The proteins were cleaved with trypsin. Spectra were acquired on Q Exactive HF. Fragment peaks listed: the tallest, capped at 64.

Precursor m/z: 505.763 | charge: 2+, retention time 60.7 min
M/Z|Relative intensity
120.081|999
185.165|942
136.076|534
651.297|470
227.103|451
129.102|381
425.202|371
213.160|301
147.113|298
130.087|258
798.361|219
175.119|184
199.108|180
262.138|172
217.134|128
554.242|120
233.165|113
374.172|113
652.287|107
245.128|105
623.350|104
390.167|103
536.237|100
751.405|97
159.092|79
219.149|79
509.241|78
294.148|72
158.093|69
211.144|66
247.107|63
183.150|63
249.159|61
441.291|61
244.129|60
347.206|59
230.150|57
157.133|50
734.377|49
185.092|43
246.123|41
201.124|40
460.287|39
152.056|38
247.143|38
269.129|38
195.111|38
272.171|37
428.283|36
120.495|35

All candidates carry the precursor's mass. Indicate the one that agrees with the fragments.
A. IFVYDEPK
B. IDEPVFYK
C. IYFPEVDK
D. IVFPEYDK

Candidate D: IVFPEYDK. In terms of matched b and y ions, the counts are 2 for A, 1 for B, 3 for C and 7 for D.

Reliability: 99%
Ion assignments:
120.081	imm. F
185.165	a(2)
136.076	imm. Y
651.297	y(5)
227.103	internal PE
129.102	y(1)-H2O
425.202	y(3)
213.160	b(2)
147.113	y(1)
130.087	y(1)-NH3
798.361	y(6)
199.108	internal PE-CO
262.138	y(2)
217.134	internal FP-CO
554.242	y(4)
374.172	internal FPE
245.128	internal FP
390.167	internal PEY
536.237	y(4)-H2O
219.149	internal VF-CO
244.129	y(2)-H2O
247.143	internal VF